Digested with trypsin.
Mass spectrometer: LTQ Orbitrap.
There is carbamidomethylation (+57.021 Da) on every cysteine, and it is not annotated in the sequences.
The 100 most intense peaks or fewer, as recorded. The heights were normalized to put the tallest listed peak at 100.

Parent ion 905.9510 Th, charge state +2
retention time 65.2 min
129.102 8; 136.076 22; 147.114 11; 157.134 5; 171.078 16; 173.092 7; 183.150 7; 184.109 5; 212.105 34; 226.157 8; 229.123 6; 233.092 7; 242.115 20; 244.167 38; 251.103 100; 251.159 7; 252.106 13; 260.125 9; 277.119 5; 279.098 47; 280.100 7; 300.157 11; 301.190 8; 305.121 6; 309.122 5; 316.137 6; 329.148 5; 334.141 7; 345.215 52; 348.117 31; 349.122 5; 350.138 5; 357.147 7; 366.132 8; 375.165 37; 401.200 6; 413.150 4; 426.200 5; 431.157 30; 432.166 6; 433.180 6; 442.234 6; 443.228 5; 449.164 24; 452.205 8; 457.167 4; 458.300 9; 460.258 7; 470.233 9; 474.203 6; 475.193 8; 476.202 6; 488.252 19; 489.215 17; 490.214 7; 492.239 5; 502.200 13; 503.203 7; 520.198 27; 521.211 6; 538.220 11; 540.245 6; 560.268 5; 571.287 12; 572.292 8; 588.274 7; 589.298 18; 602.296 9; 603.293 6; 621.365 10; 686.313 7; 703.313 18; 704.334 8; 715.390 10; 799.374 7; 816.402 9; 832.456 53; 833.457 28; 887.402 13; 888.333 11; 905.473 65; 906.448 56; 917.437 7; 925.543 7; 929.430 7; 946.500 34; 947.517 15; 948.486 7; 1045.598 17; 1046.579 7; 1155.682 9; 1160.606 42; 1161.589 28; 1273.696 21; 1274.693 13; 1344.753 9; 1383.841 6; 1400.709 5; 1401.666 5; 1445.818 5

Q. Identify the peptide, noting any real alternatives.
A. DYSTAIDVNPNYITPK
Posterior probability: 99%

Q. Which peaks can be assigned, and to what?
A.
* 129.10 = y1-H2O
* 136.08 = immonium Y
* 147.11 = y1
* 173.09 = int. TA
* 184.11 = int. NP-CO
* 212.11 = int. NP
* 226.16 = y2-H2O
* 242.12 = int. STA-H2O
* 244.17 = y2
* 251.10 = a2
* 252.11 = a2+i
* 260.13 = int. STA
* 279.10 = b2
* 280.10 = b2+i
* 300.16 = int. AID
* 329.15 = int. DVN
* 345.22 = y3
* 348.12 = b3-H2O
* 349.12 = b3-H2O+i
* 366.13 = b3
* 375.17 = int. PNY
* 426.20 = int. DVNP
* 442.23 = int. IDVN
* 449.16 = b4-H2O
* 458.30 = y4
* 488.25 = int. PNYI
* 489.22 = int. NPNY
* 490.21 = int. NPNY+i
* 520.20 = b5-H2O
* 538.22 = b5
* 589.30 = int. PNYIT
* 621.37 = y5
* 832.46 = y7
* 833.46 = y7+i
* 946.50 = y8
* 1160.61 = y10
* 1273.70 = y11
* 1274.69 = y11+i

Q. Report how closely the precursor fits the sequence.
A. Calc. m/z 905.9465, error +4.9 ppm.

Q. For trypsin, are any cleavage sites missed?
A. Zero missed sites.

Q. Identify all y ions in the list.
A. y1, y2, y3, y4, y5, y7, y8, y10 and y11.